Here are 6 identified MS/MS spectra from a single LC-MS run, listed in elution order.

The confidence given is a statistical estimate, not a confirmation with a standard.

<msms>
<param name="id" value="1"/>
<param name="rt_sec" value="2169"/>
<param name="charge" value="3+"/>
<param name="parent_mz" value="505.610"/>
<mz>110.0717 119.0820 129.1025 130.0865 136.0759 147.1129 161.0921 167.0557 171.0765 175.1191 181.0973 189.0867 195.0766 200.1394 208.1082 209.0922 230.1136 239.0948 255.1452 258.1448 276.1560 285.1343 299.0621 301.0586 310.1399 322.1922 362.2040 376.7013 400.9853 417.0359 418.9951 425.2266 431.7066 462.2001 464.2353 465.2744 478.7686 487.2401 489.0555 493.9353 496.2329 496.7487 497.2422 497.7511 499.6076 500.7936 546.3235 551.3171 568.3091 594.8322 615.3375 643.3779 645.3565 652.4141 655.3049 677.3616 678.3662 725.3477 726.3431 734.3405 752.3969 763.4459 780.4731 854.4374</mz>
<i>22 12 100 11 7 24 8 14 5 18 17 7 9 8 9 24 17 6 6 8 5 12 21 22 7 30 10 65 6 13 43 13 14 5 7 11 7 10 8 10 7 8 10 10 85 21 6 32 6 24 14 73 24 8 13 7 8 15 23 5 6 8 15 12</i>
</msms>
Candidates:
1) QPTSTASAKPALSQK [high]
Interpreted peaks: 147.1129: y1, 362.2040: y3, 546.3235: y5, 643.3779: y6, 322.1922: y6++, 465.2744: y9++, 500.7936: y10++, 551.3171: y11++, 594.8322: y12++, 645.3565: y13++, 129.1025: y1-H2O, 130.0865: y1-NH3, 258.1448: y2-NH3, 208.1082: b2-H2O, 209.0922: b2-NH3, 310.1399: b3-NH3, 655.3049: b7-H2O, 726.3431: b8-H2O, 854.4374: b9-H2O, 568.3091: b12-H2O++, 499.6076: precursor-H2O+++, 161.0921: int. TS-CO, 171.0765: int. TS-H2O, 189.0867: int. TS, 200.1394: int. AK, 230.1136: int. ASA

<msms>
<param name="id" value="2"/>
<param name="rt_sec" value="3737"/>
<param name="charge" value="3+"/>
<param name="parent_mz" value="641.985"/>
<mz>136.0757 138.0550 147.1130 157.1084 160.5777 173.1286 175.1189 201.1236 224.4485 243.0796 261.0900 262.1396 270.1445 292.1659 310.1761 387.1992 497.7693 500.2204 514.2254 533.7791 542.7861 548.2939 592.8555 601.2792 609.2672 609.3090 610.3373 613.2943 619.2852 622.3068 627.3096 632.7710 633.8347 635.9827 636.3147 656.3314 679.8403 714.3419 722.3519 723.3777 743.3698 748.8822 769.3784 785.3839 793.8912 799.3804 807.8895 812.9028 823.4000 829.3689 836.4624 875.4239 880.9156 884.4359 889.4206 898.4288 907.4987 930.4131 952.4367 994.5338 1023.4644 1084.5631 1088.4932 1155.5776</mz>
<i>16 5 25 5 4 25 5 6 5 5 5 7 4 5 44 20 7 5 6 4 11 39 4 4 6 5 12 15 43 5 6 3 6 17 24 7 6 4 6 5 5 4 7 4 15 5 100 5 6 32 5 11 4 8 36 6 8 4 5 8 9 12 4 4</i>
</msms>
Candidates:
1) RTEPETDTSAIRQEYK [high]
Interpreted peaks: 147.1130: y1, 310.1761: y2, 723.3777: y5, 836.4624: y6, 907.4987: y7, 994.5338: y8, 497.7693: y8++, 548.2939: y9++, 656.3314: y11++, 769.3784: y13++, 387.1992: b3, 613.2943: b5, 714.3419: b6, 829.3689: b7, 930.4131: b8, 1088.4932: b10, 743.3698: b13++, 807.8895: b14++, 889.4206: b15++, 292.1659: y2-H2O, 875.4239: y15-H2O++, 500.2204: b9-H2O++, 799.3804: b14-NH3++, 880.9156: b15-NH3++, 635.9827: precursor-H2O+++, 636.3147: precursor-NH3+++, 136.0757: imm Y

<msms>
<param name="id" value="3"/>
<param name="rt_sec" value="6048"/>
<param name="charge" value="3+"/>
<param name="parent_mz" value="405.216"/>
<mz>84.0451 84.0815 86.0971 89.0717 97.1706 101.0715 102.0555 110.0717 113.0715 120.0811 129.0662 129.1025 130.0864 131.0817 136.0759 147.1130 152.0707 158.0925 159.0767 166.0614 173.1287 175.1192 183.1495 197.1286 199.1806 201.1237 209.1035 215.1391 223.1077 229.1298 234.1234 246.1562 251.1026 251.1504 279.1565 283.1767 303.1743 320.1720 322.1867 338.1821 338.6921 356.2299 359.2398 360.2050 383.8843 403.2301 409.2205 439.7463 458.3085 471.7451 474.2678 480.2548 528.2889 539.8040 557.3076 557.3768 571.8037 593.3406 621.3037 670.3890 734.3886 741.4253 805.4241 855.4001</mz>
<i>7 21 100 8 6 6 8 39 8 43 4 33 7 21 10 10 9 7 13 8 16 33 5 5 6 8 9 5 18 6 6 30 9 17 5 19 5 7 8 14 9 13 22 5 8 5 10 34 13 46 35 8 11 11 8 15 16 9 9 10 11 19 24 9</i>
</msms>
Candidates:
1) ASIHALM[+15.9949]DLAR [high]
Interpreted peaks: 175.1192: y1, 246.1562: y2, 359.2398: y3, 474.2678: y4, 621.3037: y5, 734.3886: y6, 805.4241: y7, 471.7451: y8++, 528.2889: y9++, 571.8037: y10++, 159.0767: b2, 409.2205: b4, 480.2548: b5, 593.3406: b6, 855.4001: b8, 158.0925: y1-NH3, 229.1298: y2-NH3, 557.3076: y5-CH4SO, 670.3890: y6-CH4SO, 741.4253: y7-CH4SO, 439.7463: y8-CH4SO++, 539.8040: y10-CH4SO++, 131.0817: a2, 383.8843: precursor-CH4SO+++, 173.1287: int. SI-CO, 201.1237: int. SI, 209.1035: int. HA, 251.1504: int. IH, 320.1720: int. SIH-H2O, 322.1867: int. IHA, 338.1821: int. SIH, 86.0971: imm L/I, 110.0717: imm H

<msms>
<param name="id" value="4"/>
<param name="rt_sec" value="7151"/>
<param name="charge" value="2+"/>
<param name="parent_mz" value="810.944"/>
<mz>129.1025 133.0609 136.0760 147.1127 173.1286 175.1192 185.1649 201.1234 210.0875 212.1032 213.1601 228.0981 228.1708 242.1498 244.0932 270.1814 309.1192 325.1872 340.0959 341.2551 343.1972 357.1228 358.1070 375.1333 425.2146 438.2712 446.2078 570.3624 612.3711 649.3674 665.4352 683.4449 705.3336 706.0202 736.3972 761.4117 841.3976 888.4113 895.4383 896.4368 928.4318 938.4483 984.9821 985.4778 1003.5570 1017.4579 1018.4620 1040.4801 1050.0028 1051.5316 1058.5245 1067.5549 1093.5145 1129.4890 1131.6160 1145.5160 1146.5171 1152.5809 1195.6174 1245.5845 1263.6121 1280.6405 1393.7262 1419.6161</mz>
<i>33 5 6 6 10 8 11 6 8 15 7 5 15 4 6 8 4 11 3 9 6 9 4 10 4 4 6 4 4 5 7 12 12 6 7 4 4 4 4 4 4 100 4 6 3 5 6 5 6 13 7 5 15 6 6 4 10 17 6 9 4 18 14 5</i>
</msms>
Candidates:
1) VKIQTIPGYANNFR [high]
Interpreted peaks: 175.1192: y1, 841.3976: y7, 938.4483: y8, 1051.5316: y9, 1152.5809: y10, 1280.6405: y11, 1393.7262: y12, 761.4117: y13++, 228.1708: b2, 341.2551: b3, 570.3624: b5, 683.4449: b6, 1263.6121: y11-NH3, 665.4352: b6-H2O, 242.1498: int. IQ, 325.1872: int. IQT-H2O, 343.1972: int. IQT, 136.0760: imm Y
Another precursor seems to contribute: NPNVQAM[+15.9949]ISPTYLR (2+, m/z 810.41): 212.1032: b2, 425.2146: b4, 649.3674: y5, 736.3972: y6, 1067.5549: y9, 1195.6174: y10

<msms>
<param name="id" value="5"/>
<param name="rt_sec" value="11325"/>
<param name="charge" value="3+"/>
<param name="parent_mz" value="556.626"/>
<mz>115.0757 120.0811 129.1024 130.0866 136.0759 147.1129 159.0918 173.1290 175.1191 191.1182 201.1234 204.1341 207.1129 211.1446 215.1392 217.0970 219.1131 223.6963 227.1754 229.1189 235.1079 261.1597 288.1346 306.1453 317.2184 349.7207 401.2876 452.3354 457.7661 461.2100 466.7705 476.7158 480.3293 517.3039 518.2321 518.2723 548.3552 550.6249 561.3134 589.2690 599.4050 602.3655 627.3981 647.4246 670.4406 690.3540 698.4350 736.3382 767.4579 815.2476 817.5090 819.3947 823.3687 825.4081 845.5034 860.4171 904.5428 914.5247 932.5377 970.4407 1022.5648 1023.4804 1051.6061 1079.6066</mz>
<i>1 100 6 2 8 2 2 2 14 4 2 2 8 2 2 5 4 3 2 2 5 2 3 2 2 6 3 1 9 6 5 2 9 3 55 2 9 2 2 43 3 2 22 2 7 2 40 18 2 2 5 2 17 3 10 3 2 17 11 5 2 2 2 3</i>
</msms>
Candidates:
1) RLPLFAFSFAGGNDR [high]
Interpreted peaks: 175.1191: y1, 461.2100: y4, 518.2321: y5, 589.2690: y6, 736.3382: y7, 823.3687: y8, 970.4407: y9, 480.3293: b4, 627.3981: b5, 698.4350: b6, 349.7207: b6++, 845.5034: b7, 932.5377: b8, 466.7705: b8++, 1079.6066: b9, 476.7158: y9-H2O++, 914.5247: b8-H2O, 457.7661: b8-H2O++, 452.3354: a4, 599.4050: a5, 670.4406: a6, 817.5090: a7, 904.5428: a8, 1051.6061: a9, 550.6249: precursor-H2O+++, 191.1182: int. FA-CO, 207.1129: int. FS-CO, 211.1446: int. LP, 217.0970: int. FS-H2O, 219.1131: int. FA, 235.1079: int. FS, 261.1597: int. LF, 288.1346: int. AFS-H2O, 306.1453: int. AFS, 120.0811: imm F

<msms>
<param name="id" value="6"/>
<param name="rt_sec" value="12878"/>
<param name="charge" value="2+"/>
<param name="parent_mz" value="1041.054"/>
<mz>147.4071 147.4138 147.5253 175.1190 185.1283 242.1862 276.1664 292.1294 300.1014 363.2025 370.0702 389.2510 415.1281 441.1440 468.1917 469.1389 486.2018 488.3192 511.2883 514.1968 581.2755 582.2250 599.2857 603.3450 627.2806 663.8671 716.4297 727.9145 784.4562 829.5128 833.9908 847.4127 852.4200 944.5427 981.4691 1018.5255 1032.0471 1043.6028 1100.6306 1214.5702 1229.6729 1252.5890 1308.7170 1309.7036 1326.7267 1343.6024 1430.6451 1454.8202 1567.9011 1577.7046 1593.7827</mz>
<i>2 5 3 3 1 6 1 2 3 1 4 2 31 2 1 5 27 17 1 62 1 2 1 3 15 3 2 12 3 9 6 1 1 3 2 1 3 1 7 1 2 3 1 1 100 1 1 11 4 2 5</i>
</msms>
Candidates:
1) C[+125.0477]ADVLKPEGVDLIDVLTR [high]
Interpreted peaks: 175.1190: y1, 276.1664: y2, 389.2510: y3, 488.3192: y4, 603.3450: y5, 716.4297: y6, 829.5128: y7, 944.5427: y8, 1043.6028: y9, 1100.6306: y10, 1229.6729: y11, 1326.7267: y12, 663.8671: y12++, 1454.8202: y13, 727.9145: y13++, 1567.9011: y14, 784.4562: y14++, 833.9908: y15++, 300.1014: b2, 415.1281: b3, 514.1968: b4, 627.2806: b5, 981.4691: b8, 1252.5890: b11, 1593.7827: b14, 1308.7170: y12-H2O, 1309.7036: y12-NH3, 486.2018: a4, 599.2857: a5, 1032.0471: precursor-H2O++, 242.1862: int. LK

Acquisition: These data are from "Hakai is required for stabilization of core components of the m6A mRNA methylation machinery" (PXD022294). Species sampled: Drosophila melanogaster. Experimental condition: strain: S2R+; material: cells; genotype: control knockdown (lacZ dsRNA). Proteins were digested with trypsin. Fragment spectra were generated by HCD and measured on Q Exactive Plus.